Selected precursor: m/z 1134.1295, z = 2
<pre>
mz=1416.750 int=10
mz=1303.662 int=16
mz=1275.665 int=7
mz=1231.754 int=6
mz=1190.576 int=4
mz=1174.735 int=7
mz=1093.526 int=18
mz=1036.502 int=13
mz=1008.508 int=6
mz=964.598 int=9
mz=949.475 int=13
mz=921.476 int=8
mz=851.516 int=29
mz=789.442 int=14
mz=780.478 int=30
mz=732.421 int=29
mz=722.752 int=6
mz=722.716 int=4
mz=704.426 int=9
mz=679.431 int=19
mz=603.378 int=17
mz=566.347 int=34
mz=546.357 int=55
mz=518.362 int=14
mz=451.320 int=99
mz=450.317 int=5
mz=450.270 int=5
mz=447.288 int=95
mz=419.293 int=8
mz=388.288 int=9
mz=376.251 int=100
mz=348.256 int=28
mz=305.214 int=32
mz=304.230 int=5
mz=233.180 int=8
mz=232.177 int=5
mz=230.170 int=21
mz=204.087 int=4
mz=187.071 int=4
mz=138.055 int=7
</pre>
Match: [TMTpro]-AAVGEGC[Carbamidomethyl]SGPLLATLDK[TMTpro], secure
Mods: a TMTpro tag on the N-terminus, carbamidomethylation on C7 and a TMTpro tag on K17; Formula: C86[13C]14H169N21[15N]4O31S; Theoretical neutral mass: 2266.2488 Da; Mass error: -1.9 ppm; Intensity explained: 90%; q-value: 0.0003; Protein match: Fucose kinase (Fcsk, A0ABK0LNN2); Taxon: Rattus norvegicus; Precursor neutral mass: 2266.244 Da; Order not fixed by the main ion series: none
Fragment assignments:
- b1, 376.251
- y1, 451.320
- b2, 447.288
- b3, 546.357
- y2, 566.347
- tag ion, 305.214
- y4, 780.478
- y5, 851.516
- b5, 732.421
- a1, 348.256
- y3, 679.431
- b9, 1093.526
- b4, 603.378
- b11, 1303.662
- a3, 518.362
- b6, 789.442
- b7, 949.475
- b8, 1036.502
- b12, 1416.750
- y6, 964.598
- a5, 704.426
- a2, 419.293
- a7, 921.476
- y8, 1174.735
- a11, 1275.665
- a8, 1008.508
- y9, 1231.754
- internal-GE, 187.071
- b10, 1190.576

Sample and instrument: Organism: Rattus norvegicus. Sample details: material: whole brain. Digestion was done with trypsin. Data were collected with HCD fragmentation on Orbitrap Fusion.